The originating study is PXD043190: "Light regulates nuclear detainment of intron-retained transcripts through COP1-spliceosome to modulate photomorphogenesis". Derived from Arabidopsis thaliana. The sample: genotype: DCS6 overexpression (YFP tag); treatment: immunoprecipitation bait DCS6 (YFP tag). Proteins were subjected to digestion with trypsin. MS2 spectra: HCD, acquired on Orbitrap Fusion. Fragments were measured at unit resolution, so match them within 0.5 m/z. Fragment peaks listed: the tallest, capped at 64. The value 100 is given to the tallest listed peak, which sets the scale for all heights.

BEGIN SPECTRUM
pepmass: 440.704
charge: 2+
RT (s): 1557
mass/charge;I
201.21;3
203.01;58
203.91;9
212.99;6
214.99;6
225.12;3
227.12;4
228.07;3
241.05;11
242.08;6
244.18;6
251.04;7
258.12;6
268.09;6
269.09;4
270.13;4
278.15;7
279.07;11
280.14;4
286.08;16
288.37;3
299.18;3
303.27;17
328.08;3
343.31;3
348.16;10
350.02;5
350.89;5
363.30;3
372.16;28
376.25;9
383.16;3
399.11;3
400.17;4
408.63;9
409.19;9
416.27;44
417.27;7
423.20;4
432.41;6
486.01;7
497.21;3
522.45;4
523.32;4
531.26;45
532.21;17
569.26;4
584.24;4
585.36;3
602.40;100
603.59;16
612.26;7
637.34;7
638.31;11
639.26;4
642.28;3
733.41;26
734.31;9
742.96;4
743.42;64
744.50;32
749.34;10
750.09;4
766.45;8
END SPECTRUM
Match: M(ox)MADIQR
Assignment confidence: moderate
Competing matches: MM(ox)ADIQR (very weak)
Positional isomers that this scan does not fully resolve.
Precursor neutral mass: 879.393 Da
Fragment matches, taking the likeliest candidate:
- 251.04: a2
- 279.07: b2
- 286.08: y2-NH3
- 303.27: y2
- 416.27: y3
- 417.27: y3 isotope
- 531.26: y4
- 532.21: y4 isotope
- 602.40: y5
- 603.59: y5 isotope
- 733.41: y6
- 734.31: y6 isotope